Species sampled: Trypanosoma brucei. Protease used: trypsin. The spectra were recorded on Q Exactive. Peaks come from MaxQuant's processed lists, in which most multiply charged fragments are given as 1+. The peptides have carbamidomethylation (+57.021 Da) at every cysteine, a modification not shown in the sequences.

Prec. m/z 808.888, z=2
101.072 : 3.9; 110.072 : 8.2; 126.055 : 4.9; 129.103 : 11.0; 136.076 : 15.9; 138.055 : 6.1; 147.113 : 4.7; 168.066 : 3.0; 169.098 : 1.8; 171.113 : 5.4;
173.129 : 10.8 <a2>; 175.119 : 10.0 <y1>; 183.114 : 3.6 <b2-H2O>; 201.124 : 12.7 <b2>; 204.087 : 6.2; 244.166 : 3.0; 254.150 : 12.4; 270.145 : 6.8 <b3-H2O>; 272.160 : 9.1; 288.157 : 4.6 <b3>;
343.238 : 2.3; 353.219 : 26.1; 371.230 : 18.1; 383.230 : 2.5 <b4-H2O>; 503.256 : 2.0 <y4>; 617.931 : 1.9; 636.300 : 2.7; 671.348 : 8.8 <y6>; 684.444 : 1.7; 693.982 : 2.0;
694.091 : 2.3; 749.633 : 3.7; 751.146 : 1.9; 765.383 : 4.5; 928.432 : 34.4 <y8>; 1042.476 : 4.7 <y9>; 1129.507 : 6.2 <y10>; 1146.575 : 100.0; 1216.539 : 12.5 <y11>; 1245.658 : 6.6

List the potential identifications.
  SLSISSNPCPANVDR - very high